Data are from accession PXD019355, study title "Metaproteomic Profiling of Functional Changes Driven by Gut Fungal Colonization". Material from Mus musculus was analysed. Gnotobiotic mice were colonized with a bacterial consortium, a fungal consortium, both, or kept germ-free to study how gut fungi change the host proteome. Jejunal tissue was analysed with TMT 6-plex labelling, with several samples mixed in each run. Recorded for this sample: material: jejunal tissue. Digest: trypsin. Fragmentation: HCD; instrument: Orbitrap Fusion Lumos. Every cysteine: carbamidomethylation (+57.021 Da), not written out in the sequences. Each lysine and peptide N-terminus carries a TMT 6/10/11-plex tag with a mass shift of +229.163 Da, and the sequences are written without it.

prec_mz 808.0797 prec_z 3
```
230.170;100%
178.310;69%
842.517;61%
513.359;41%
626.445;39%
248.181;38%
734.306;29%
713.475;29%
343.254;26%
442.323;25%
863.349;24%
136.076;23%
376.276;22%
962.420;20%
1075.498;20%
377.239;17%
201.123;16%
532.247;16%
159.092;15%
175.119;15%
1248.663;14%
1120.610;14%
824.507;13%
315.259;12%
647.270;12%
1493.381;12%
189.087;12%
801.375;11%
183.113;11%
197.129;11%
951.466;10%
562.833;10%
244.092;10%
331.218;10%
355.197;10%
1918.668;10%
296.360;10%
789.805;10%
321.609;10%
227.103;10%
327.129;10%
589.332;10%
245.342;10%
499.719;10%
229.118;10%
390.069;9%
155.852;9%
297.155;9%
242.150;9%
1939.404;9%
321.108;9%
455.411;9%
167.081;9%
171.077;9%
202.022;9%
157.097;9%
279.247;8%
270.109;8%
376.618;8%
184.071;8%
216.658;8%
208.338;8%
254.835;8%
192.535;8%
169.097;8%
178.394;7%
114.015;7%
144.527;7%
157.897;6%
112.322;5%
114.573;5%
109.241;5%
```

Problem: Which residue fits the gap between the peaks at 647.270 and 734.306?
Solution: The separation is 87.036, consistent with serine (S) at residue mass 87.032.

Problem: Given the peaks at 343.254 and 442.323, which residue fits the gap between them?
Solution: Here the gap is 99.069, a match for valine (V) with its residue mass of 99.068.

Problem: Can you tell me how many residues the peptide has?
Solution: Peptide length = 19 residues.

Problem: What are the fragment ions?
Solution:
175.119  y1 +R
532.247  y4 +NEN
647.270  y5 +D
734.306  y6 +S
863.349  y7 +E
962.420  y8 +V
1075.498  y9 +L
343.254  b1 +L
442.323  b2 +V
513.359  b3 +A
626.445  b4 +L
713.475  b5 +S
842.517  b6 +E
1120.610  b8 +YD
1248.663  b9 +Q
824.507  b6-H2O
315.259  a1
136.076  imm(Y)
230.170  whole tag

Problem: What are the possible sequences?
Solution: LVALSEYDQVLVESDNENR
Probability correct: 99%